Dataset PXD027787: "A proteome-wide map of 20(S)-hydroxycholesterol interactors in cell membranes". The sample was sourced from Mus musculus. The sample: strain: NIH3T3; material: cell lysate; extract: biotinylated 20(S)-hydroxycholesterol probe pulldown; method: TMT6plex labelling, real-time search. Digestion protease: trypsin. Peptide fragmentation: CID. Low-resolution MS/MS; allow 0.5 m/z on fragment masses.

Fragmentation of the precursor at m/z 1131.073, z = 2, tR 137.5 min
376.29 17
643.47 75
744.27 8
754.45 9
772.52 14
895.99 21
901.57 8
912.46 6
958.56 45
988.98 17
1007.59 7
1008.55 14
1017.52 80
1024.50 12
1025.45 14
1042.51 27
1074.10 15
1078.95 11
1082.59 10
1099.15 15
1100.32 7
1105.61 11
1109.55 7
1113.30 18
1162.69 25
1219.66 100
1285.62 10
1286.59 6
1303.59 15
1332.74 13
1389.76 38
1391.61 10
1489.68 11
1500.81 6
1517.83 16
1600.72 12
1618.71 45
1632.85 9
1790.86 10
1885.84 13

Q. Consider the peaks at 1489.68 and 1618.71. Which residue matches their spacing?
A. Gap: 129.03 | Match: glutamate (E) | Residue mass: 129.04

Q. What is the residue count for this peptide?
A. Its length is 20 residues.

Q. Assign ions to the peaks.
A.
m/z 376.29: y1 +K[TMT6plex]
m/z 643.47: y4 +PGI
m/z 772.52: y5 +E
m/z 901.57: y6 +E
m/z 958.56: y7 +G
m/z 1105.61: y8 +F
m/z 1162.69: y9 +G
m/z 1219.66: y10 +G
m/z 1332.74: y11 +I
m/z 1389.76: y12 +G
m/z 1517.83: y13 +Q
m/z 1632.85: y14 +D
m/z 1790.86: y16 +GT
m/z 895.99: y16++
m/z 988.98: y17++ +W
m/z 1017.52: y18++ +G
m/z 1074.10: y19++ +I
m/z 744.27: b7
m/z 1042.51: b10 +QGI
m/z 1303.59: b13 +GGF
m/z 1489.68: b15 +GE
m/z 1618.71: b16 +E
m/z 1885.84: b19 +PGI
m/z 754.45: y5-H2O
m/z 1500.81: y13-NH3
m/z 1008.55: y18-H2O++
m/z 912.46: b9-NH3
m/z 1024.50: b10-H2O
m/z 1025.45: b10-NH3
m/z 1082.59: b11-NH3
m/z 1285.62: b13-H2O
m/z 1600.72: b16-H2O

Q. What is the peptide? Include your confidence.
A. NIGWGTDQGIGGFGEEPGIK[TMT6plex] [0.99]

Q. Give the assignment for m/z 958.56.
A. m/z 958.56 represents y7, namely the last 7 residues (GEEPGIK), charge 1+.

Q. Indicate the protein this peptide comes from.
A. Immediate early response 3-interacting protein 1 (Ier3ip1, Q9CR20), residues 30 to 49.

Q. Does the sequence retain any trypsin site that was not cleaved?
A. None were missed.

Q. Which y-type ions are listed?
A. y1, y4, y5, y6, y7, y8, y9, y10, y11, y12, y13, y14, y16, y17, y18 and y19.